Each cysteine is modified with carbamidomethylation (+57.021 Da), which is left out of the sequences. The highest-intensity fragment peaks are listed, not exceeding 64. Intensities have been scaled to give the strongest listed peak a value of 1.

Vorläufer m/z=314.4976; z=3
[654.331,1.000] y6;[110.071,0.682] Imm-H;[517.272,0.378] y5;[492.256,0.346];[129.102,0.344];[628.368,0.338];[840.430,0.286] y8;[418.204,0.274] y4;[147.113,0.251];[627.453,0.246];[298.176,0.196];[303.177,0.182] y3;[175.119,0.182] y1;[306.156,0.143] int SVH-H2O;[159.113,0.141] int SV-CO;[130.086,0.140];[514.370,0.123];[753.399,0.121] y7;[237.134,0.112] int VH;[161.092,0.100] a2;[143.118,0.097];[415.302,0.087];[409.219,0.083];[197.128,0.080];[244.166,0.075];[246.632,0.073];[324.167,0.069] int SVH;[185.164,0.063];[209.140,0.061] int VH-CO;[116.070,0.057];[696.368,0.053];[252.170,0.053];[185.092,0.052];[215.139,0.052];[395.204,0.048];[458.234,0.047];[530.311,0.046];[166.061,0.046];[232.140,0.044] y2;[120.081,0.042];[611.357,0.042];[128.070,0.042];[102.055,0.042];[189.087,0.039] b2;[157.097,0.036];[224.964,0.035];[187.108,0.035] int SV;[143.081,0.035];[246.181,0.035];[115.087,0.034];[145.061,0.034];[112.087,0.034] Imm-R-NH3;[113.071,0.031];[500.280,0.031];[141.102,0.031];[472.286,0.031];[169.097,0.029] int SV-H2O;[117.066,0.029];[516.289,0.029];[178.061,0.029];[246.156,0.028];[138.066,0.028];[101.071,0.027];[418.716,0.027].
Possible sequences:
* TSVHVDAGR | high, 99%
Error: -1.8 ppm
Backbone bonds with an ion: 8 of 8
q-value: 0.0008
Measured neutral mass: 940.471 Da

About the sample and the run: The biological material was derived from Nicotiana benthamiana. Experimental condition: material: leaf nuclear fractions and isolated Cajal bodies; extract: fluorescence-activated sorted nuclei and particles, crosslink reversed; method: label-free, Orbitrap Exploris 480, top20 HCD; pooled peak list. Digestion enzyme: trypsin. Where isotope peaks gave a fragment's charge, it was converted to its singly charged m/z.